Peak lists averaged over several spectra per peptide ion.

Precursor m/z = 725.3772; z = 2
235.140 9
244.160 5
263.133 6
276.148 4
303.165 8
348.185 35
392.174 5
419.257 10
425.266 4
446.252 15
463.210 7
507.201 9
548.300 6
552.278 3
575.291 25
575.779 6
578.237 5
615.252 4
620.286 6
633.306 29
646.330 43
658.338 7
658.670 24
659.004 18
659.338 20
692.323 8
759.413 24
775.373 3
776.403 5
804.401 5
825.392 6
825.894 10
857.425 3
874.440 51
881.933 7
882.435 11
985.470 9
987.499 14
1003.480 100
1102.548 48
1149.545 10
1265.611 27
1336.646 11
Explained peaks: 276.148 is y2+ | 446.252 is y4+ | 575.291 is y5+ | 646.330 is y6+ | 759.413 is y7+ | 874.440 is y8+ | 1003.480 is y9+ | 1102.548 is y10+ | 1265.611 is y11+ | 633.306 is y11++ | 1336.646 is y12+ | 348.185 is b3+ | 804.401 is b7+ | 985.470 is y9-H2O+ | 857.425 is b8-H2O+ | 776.403 is a7+ | 235.140 is int. YV-CO | 263.133 is int. YV | 392.174 is int. YVE | 463.210 is int. AYVE | 507.201 is int. YVED
Candidate peptides:
* IAYVEDIAEGLEK [99%]
Calculated monoisotopic mass: 1448.7399 Da | Intensity explained: 71% | Cleavages seen: 10 of 12 | Order not fixed by the main ion series: G10-L11, E12-K13

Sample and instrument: Sample species: Zea mays. The fragments were produced by CID.